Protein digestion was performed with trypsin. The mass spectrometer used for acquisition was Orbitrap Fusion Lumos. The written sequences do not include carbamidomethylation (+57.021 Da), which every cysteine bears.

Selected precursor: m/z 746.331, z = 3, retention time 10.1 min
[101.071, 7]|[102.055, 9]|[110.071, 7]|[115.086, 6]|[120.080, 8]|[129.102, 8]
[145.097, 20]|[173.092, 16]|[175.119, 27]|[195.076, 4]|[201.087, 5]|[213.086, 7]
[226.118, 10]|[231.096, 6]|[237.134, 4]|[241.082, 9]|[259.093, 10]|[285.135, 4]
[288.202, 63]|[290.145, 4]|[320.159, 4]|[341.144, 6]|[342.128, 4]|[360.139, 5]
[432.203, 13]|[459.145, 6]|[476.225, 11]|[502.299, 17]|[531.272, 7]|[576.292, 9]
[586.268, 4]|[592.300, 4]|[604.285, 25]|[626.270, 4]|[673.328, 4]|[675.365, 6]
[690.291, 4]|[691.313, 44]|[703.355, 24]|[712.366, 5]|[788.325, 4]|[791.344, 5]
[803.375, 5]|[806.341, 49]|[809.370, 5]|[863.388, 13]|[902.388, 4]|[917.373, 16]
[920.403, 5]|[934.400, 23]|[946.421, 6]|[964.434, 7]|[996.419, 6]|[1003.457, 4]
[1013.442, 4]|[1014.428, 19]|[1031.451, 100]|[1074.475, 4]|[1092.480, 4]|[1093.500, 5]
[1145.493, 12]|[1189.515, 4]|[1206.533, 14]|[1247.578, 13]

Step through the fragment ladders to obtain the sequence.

The precursor at m/z 746.331 with charge 3+ has a neutral mass of 2235.971 Da.

The y ions, taken from the C-terminus, build up from water plus a proton (19.018):
y1 175.119: +156.101 = R
y2 290.145: +115.026 = D
y3 476.225: +186.080 = W
y5 691.313: +215.088 = a gap (could be N + T, or Q + S, in either order)
y6 806.341: +115.028 = D
y7 934.400: +128.059 = Q
y8 1031.451: +97.051 = P
y9 1145.493: +114.042 = N
Whole peptide (MH+) minus the last y ion: 1091.49 = residues not identified by this step

The b-ion series, read from the N-terminus, with a start of 1.007 (one proton):
b2 173.092: +172.085 = a gap (could be A + T, in either order)
b3 320.159: +147.067 = F
b5 604.285: +284.126 = a gap (could be F + H, in either order)
b6 703.355: +99.070 = V
b7 863.388: +160.033 = C(+57.02)
b8 964.434: +101.046 = T
b10 1206.533: +242.099 = a gap (could be N + Q, in either order)

Between the cleavages of b 964.434 and y 1145.493, by the precursor mass: 128.06 = Q

Partial sequence: (172.085 Da)F(284.126 Da)VCTQNPQD(215.088 Da)WDR.

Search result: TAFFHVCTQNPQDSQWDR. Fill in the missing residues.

- TA: calculated 172.085, observed 172.085
- FH: calculated 284.127, observed 284.126
- SQ: calculated 215.091, observed 215.088
Peptide mass: 2235.976 Da (calculated).

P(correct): 0.99
Interpreted peaks: immonium Q at 101.07, immonium H at 110.07, immonium F at 120.08, a2 at 145.10, b2 at 173.09, y1 at 175.12, PQ internal at 226.12, HV internal at 237.13, FH internal at 285.14, y2 at 290.15, b3 at 320.16, PQD internal at 341.14, FFH internal at 432.20, y3 at 476.23, FFHV internal at 531.27, a5 at 576.29, y4-H2O at 586.27, b5 at 604.29, a6 at 675.37, y5 at 691.31, b6 at 703.36, y6-H2O at 788.33, y6 at 806.34, b7 at 863.39, y7-NH3 at 917.37, y7 at 934.40, b8-H2O at 946.42, b8 at 964.43, y8-H2O at 1013.44, y8-NH3 at 1014.43, y8 at 1031.45, b9-H2O at 1074.48, y9 at 1145.49, b10-NH3 at 1189.52, b10 at 1206.53